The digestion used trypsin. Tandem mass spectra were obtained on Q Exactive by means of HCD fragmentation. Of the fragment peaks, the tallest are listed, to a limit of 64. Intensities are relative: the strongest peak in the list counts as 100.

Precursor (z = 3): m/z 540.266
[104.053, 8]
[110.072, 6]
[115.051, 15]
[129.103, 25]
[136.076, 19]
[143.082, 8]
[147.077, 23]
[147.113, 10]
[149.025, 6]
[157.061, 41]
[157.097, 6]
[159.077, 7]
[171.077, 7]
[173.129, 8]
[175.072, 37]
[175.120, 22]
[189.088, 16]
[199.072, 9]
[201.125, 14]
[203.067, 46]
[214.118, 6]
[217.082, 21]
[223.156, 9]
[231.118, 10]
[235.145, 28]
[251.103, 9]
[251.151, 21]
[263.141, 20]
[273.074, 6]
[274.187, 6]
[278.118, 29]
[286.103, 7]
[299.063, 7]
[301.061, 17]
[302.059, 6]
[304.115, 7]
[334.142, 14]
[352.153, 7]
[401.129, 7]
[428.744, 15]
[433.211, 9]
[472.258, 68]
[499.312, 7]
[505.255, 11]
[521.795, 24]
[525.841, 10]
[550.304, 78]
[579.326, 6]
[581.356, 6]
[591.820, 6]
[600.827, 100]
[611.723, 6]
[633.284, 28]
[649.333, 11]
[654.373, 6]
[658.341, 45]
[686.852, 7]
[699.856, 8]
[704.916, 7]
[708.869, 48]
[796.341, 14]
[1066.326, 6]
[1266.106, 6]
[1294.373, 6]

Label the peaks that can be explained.
  115.051 internal GG
  129.103 internal GV-CO
  157.097 internal GV
  159.077 internal TG
  175.072 a2
  175.120 y1
  189.088 internal DT-CO
  199.072 internal DT-H2O
  203.067 b2
  217.082 internal DT
  286.103 b3-H2O
  304.115 b3
  401.129 b4-H2O
  428.744 y9++
  472.258 y10++
  499.312 y4
  521.795 y11++
  550.304 y12++
  591.820 y13-H2O++
  600.827 y13++
  649.333 y14-H2O++
  654.373 y6-NH3
  658.341 y14++
  699.856 y15-H2O++
  708.869 y15++

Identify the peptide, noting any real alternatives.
{"SDTDTGVSGGATAPARR": "99%"}

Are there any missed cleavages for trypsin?
1 left uncut: after R16.

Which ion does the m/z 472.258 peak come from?
Peak at m/z 472.258, assigned y10++: the last 10 residues (SGGATAPARR), charge 2+.

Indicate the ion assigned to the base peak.
It is y13++ at m/z 600.827: the last 13 residues (TGVSGGATAPARR), charge 2+.

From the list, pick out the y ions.
y1, y4, y9, y10, y11, y12, y13, y14 and y15.